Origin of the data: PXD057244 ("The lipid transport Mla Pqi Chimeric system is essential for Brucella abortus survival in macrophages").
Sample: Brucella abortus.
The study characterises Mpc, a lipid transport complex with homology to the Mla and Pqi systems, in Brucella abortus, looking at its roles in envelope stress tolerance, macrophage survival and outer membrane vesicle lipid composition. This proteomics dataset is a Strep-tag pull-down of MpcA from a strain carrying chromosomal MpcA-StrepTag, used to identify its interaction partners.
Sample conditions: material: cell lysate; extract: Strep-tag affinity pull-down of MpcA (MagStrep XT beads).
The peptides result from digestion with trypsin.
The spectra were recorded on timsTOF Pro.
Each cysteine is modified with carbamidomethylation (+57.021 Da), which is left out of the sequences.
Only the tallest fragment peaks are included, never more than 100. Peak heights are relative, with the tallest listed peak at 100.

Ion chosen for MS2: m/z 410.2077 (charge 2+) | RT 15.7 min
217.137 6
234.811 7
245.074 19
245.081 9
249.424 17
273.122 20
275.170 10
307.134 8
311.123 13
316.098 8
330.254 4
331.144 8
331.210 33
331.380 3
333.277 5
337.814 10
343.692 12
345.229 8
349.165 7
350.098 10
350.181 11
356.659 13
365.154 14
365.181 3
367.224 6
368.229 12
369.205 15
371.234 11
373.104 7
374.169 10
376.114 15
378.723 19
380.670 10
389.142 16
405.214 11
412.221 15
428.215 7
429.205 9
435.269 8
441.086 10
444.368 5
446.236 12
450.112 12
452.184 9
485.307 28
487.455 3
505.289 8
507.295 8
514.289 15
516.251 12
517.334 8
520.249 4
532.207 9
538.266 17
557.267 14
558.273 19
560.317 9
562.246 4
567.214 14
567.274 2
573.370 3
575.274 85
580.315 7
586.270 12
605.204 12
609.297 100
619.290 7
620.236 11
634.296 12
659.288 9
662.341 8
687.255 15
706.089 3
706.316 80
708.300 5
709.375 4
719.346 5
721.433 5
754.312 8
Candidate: LMEDVGR (95%)
Modified residues: none | Matched intensity: 25% | Cleavages seen: 4 of 6 | Organism: Brucella abortus
Fragment assignments: a2 at 217.137 | y3 at 331.210 | b3 at 374.169 | internal-MED at 376.114 | y4-NH3 at 429.205 | y4 at 446.236 | y5-H2O at 557.267 | y5 at 575.274 | y6 at 706.316